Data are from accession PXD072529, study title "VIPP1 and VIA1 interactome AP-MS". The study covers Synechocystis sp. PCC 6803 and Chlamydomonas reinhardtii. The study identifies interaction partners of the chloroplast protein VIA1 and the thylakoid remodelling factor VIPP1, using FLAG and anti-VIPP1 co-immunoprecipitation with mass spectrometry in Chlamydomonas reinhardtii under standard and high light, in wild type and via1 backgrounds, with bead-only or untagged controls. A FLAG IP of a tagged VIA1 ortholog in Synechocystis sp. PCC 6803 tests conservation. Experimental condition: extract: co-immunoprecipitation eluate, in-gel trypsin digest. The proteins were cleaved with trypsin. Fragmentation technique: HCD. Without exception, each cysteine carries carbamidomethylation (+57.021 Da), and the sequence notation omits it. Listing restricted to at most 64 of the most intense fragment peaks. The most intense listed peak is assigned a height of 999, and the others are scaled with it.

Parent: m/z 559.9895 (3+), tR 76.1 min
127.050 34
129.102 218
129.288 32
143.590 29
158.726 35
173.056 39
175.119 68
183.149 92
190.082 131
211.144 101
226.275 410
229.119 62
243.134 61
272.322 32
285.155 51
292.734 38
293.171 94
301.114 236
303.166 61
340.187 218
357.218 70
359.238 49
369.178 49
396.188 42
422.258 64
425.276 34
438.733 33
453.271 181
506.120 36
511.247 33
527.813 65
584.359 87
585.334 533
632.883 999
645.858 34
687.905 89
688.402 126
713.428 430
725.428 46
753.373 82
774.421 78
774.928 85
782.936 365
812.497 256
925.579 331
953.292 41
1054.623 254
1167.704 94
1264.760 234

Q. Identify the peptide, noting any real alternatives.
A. LN[Deamidated]GQPLELVKPEALR
Reliability: secure, 99%

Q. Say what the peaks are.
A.
m/z 173.056: internal N[Deamidated]G
m/z 175.119: y1
m/z 183.149: internal PL-28
m/z 211.144: internal PL
m/z 229.119: b2
m/z 243.134: internal LE
m/z 293.171: y5(2+)
m/z 301.114: internal N[Deamidated]GQ
m/z 340.187: internal PLE
m/z 357.218: y6(2+)
m/z 359.238: y3
m/z 396.188: b4-18
m/z 453.271: internal PLEL
m/z 511.247: b5
m/z 527.813: y9(2+)
m/z 584.359: y10(2+)
m/z 585.334: y5
m/z 632.883: y11(2+)
m/z 687.905: y12-18(2+)
m/z 688.402: y12-17(2+)
m/z 713.428: y6
m/z 725.428: y13(2+)
m/z 753.373: b7
m/z 774.421: y14-17(2+)
m/z 774.928: y14-17(2+) isotope
m/z 782.936: y14(2+)
m/z 812.497: y7
m/z 925.579: y8
m/z 1054.623: y9
m/z 1167.704: y10
m/z 1264.760: y11

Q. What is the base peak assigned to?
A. For m/z 632.883, the assignment is y11(2+): the last 11 residues (PLELVKPEALR), charge 2+.

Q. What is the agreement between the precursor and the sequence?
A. The theoretical value, m/z 559.9893, yields a relative error of +0.3 ppm.